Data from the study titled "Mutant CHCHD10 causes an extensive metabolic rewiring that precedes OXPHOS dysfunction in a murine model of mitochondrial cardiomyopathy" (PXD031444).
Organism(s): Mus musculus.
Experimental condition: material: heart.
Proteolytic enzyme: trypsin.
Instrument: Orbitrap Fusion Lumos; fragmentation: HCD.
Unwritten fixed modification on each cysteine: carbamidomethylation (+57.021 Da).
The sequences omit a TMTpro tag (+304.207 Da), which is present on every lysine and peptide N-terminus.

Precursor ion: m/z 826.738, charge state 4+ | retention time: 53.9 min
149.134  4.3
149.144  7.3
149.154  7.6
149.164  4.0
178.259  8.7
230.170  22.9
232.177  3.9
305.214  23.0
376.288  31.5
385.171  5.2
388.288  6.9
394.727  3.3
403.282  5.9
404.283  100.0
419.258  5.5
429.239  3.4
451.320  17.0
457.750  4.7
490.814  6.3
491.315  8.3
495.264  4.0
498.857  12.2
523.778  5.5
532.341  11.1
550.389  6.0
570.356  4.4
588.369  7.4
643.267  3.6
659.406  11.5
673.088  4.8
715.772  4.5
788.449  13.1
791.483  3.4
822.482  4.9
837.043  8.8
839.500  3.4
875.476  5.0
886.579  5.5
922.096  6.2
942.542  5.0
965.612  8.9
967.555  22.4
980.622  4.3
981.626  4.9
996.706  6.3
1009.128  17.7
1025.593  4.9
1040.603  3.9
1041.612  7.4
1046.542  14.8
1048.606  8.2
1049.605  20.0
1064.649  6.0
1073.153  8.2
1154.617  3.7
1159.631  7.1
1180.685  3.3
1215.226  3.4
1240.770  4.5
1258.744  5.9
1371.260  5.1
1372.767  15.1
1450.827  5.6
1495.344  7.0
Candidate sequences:
#1 VPSAESGGGLQSSAVKEDLKK - 0.99
Chemical formula: C120[13C]28H251N29[15N]8O45
Theoretical neutral mass: 3302.9192 Da
Explained intensity: 63%
Cleavages seen: 16 of 20
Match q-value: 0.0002
Protein's organism: Mus musculus
Peak annotations: intact tag (305.214), a1 (376.288), int. PSAE (385.171), b1 (404.283), y1 (451.320), y3^2+ (498.857), b3-H2O (570.356), b3 (588.369), b4 (659.406), y10^3+ (673.088), y11^3+ (715.772), b5 (788.449), y14^3+ (791.483), parent-NH3^4+ (822.482), y6^2+ (837.043), y16^3+ (839.500), b6 (875.476), y7^2+ (886.579), y8^2+ (922.096), y9^2+ (965.612), y20^3+ (967.555), y3 (996.706), y10^2+ (1009.128), b9 (1046.542), y11-NH3^2+ (1064.649), y11^2+ (1073.153), b18^2+ (1154.617), b10 (1159.631), y15^2+ (1215.226), y5 (1240.770), y16^2+ (1258.744), y20^2+ (1450.827)